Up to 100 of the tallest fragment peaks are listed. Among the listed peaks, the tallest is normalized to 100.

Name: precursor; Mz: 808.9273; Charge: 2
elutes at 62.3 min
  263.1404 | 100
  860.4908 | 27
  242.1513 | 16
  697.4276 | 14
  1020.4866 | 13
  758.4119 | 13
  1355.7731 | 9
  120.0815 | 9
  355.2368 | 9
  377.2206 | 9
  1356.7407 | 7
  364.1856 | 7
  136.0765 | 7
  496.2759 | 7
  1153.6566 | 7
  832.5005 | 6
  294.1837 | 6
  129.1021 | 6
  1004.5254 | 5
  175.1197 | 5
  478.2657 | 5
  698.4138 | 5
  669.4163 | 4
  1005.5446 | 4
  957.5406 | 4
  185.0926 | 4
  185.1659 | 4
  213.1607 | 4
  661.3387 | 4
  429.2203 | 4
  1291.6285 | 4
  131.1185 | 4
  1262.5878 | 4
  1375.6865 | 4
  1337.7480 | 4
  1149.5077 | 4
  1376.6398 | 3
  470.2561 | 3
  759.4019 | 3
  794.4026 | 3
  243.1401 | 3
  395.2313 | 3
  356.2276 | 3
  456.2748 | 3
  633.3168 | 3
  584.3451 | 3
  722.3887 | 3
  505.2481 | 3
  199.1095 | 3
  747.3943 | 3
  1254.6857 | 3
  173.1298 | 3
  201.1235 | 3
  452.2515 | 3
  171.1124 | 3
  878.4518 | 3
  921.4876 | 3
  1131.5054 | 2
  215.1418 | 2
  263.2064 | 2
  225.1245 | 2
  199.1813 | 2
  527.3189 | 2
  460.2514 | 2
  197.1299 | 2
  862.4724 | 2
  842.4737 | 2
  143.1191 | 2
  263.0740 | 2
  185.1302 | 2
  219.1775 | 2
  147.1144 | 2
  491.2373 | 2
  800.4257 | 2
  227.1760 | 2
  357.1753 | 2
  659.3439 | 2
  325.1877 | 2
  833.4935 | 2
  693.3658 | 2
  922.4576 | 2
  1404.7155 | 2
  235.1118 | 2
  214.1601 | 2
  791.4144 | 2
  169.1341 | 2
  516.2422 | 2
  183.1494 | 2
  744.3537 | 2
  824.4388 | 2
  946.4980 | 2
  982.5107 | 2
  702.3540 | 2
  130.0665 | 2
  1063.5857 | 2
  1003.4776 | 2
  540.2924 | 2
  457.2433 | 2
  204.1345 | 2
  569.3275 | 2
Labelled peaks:
m/z 147.1144: y1 +K
m/z 204.1345: y2 +G
m/z 505.2481: y4 +WD
m/z 661.3387: y5 +K(fo)
m/z 1020.4866: y8 +PFD
m/z 1149.5077: y9 +E
m/z 1262.5878: y10 +L
m/z 1375.6865: y11 +L
m/z 242.1513: b2 +LQ
m/z 355.2368: b3 +L
m/z 129.1021: y1-H2O
m/z 1003.4776: y8-NH3
m/z 1131.5054: y9-H2O
m/z 225.1245: b2-NH3
m/z 824.4388: b7-NH3
m/z 214.1601: a2
m/z 800.4257: prec-NH3(2+)
m/z 120.0815: imm F
Leading candidate: LQLLEPFDK(fo)WDGK
Match confidence: fairly high
Next best: -
Calculated mass: 1615.8246 Da | Explained intensity: 18% | Cleavages seen: 8 of 12 | From protein: Aconitate hydratase, mitochondrial (ACO2, Q99798) | Taxon: Homo sapiens | Neutral mass: 1615.840 Da | Residues the ladder does not order: L1-Q2, P6-D8, W10-D11

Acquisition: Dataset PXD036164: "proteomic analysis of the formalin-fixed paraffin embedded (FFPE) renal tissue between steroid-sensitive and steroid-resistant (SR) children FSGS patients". The sample was sourced from Homo sapiens. Experimental condition: material: kidney biopsy, formalin-fixed paraffin-embedded; clinical group: focal segmental glomerulosclerosis (children). For digestion, trypsin was used. Setup: Q Exactive HF, HCD.